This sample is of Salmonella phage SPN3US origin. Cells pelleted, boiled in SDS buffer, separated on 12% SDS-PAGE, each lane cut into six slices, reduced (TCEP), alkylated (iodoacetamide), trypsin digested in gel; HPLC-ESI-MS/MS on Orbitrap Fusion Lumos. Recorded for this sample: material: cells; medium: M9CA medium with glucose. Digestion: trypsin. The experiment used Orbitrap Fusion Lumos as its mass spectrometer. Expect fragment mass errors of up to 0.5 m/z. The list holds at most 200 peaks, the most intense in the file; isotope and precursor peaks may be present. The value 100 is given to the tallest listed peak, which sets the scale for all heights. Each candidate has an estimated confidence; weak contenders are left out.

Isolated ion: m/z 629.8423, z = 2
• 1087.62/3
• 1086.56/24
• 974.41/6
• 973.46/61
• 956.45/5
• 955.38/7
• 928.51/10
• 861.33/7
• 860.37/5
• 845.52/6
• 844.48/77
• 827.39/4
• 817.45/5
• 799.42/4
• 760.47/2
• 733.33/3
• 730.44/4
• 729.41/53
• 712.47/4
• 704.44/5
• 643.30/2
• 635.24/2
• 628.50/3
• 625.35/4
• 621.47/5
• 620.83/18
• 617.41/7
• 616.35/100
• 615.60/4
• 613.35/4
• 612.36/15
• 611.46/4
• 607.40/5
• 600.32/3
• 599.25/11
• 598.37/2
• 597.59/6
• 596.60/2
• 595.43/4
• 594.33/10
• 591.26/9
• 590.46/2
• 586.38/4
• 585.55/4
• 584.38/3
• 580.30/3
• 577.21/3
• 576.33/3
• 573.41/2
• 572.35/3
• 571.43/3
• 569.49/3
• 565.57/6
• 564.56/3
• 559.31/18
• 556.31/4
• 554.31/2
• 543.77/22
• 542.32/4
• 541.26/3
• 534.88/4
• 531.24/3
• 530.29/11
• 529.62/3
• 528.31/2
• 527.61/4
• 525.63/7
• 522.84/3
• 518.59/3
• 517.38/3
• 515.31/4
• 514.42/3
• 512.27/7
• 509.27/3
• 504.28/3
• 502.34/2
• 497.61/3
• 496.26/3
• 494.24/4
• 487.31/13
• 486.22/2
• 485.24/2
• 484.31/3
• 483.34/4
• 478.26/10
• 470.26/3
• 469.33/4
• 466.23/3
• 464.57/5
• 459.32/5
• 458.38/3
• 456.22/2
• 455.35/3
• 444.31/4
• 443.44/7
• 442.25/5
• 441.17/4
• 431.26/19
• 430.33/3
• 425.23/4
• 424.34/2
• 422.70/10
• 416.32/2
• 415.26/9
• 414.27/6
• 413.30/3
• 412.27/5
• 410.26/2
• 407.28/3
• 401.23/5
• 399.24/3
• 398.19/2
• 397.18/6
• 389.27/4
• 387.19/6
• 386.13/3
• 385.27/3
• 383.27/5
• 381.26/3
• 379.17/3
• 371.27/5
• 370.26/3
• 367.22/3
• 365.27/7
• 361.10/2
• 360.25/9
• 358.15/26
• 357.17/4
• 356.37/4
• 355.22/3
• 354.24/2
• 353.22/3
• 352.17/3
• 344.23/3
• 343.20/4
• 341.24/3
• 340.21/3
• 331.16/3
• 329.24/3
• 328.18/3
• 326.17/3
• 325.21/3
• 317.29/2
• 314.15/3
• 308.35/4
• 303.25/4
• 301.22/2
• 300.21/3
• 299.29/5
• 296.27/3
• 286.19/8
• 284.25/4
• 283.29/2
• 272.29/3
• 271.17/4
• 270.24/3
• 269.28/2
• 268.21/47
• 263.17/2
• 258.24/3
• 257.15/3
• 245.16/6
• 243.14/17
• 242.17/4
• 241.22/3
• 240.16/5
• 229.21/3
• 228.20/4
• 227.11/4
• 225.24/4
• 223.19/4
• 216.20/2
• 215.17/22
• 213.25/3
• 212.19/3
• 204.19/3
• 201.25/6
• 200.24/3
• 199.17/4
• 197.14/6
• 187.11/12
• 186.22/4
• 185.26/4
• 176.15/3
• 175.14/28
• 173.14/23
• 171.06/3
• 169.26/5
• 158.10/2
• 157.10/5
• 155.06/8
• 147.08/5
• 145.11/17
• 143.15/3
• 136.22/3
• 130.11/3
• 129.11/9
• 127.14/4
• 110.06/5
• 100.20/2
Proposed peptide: ATLEDLGQAK(cam)R (75%) / other (25%)
Precursor neutral mass: 1257.670 Da
Interpreted peaks:
ion	m/z
a2	145.11
b2-H2O	155.06
b2	173.14
y1	175.14
b3-H2O	268.21
b3	286.19
y2	360.25
y2 isotope	361.10
a4	387.19
b4-H2O	397.18
b4-H2O isotope	398.19
b4	415.26
b4 isotope	416.32
y7++	422.70
y3	431.26
y8-H2O++	478.26
y8++	487.31
b5-H2O	512.27
b5	530.29
b5 isotope	531.24
y9++	543.77
y4	559.31
y10++	594.33
y5-NH3	599.25
y5-NH3 isotope	600.32
y5	616.35
y5 isotope	617.41
precursor-H2O++	620.83
b6-H2O	625.35
b6	643.30
y6	729.41
y6 isotope	730.44
y7	844.48
y7 isotope	845.52
y8	973.46
y8 isotope	974.41
y9	1086.56
y9 isotope	1087.62